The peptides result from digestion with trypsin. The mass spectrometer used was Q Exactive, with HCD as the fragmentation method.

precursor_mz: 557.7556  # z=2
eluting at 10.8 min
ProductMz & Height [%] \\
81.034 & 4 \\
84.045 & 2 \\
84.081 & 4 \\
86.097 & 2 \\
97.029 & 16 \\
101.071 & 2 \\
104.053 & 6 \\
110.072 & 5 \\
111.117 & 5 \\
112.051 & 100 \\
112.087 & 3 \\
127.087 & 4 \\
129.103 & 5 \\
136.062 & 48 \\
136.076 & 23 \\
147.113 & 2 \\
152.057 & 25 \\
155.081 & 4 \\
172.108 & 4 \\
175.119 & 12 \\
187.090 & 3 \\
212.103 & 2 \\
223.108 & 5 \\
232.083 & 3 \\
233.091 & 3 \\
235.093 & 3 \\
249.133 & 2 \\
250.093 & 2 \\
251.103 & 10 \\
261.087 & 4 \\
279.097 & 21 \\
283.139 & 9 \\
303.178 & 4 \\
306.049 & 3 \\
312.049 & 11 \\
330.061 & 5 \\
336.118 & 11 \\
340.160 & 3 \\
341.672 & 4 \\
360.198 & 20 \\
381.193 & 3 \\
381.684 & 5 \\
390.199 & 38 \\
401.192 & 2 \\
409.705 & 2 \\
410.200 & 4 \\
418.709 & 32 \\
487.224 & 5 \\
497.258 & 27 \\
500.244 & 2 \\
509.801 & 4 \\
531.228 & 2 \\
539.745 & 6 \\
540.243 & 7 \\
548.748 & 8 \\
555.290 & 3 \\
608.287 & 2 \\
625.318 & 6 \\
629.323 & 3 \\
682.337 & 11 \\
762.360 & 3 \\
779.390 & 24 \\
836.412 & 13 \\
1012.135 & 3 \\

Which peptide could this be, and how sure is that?
1) [Formyl]-SYGPGQHGQR - good

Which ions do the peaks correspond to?
* 84.045 = Q-NH3 immonium
* 101.071 = Q immonium
* 110.072 = H immonium
* 112.087 = R-NH3 immonium
* 127.087 = internal GP-CO
* 136.076 = Y immonium
* 155.081 = internal GP
* 175.119 = y1
* 212.103 = internal GPG
* 251.103 = a2
* 261.087 = b2-H2O
* 279.097 = b2
* 283.139 = internal PGQ
* 303.178 = y2
* 336.118 = b3
* 340.160 = internal GPGQ
* 341.672 = y6^2
* 360.198 = y3
* 381.684 = y7-NH3^2
* 390.199 = y7^2
* 410.200 = y8-NH3^2
* 418.709 = y8^2
* 497.258 = y4
* 500.244 = y9^2
* 548.748 = precursor-H2O^2
* 608.287 = y5-NH3
* 625.318 = y5
* 682.337 = y6
* 762.360 = y7-NH3
* 779.390 = y7
* 836.412 = y8